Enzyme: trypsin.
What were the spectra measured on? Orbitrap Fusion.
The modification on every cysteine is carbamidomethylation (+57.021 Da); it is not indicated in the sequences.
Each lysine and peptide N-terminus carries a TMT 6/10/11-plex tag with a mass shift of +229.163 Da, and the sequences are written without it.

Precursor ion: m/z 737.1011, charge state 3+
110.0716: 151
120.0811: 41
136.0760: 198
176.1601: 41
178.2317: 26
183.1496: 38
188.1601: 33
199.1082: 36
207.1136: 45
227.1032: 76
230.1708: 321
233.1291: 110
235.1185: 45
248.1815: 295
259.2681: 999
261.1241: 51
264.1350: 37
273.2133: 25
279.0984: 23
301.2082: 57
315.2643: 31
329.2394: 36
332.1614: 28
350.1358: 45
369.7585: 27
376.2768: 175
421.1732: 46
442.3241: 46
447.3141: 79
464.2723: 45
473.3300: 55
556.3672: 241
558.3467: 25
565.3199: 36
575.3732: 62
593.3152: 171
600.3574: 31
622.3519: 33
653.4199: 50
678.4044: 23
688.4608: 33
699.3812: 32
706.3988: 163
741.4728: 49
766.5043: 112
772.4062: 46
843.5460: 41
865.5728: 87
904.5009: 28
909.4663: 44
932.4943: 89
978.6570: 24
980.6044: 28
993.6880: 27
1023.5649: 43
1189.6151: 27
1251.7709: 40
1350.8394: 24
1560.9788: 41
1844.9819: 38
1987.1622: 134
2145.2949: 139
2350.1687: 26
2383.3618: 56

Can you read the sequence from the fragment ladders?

For precursor m/z 737.1011 and charge 3+: neutral mass 2208.281 Da.

For the y series, read from the C-terminus and start from water plus a proton (19.018):
y1 376.2768: +357.2590 = K(+229.16)
y2 447.3141: +71.0373 = A
y3 575.3732: +128.0591 = Q
y4 688.4608: +113.0876 = L/I
Delta mass, final y ion to intact peptide (MH+): 1520.83 = an unassigned stretch

b ladder (N-terminus first), start = proton (1.007):
b1 329.2394: +328.2321 = V with the terminal +229.16
b2 442.3241: +113.0847 = L/I
b3 556.3672: +114.0431 = N
b4 653.4199: +97.0527 = P
b5 766.5043: +113.0844 = L/I
b6 865.5728: +99.0685 = V
b7 978.6570: +113.0842 = L/I

Between the cleavages of b 978.6570 and y 688.4608, by the precursor mass: 543.18 = an unassigned stretch

Putting the steps together: VLNPLVL[543.18]LQAK. This is not a full sequence. Read L as L or I.

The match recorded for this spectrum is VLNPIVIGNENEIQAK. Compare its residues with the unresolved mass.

543.18 = GNENE (calculated 543.193)
The peptide's calculated mass is 2208.288 Da.

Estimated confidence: 0.99
Peak identities: 376.2768 = y1 +K, 447.3141 = y2 +A, 575.3732 = y3 +Q, 688.4608 = y4 +I, 329.2394 = b1 +V, 442.3241 = b2 +L, 556.3672 = b3 +N, 653.4199 = b4 +P, 766.5043 = b5 +I, 865.5728 = b6 +V, 978.6570 = b7 +I, 558.3467 = y3-NH3, 230.1708 = tag ion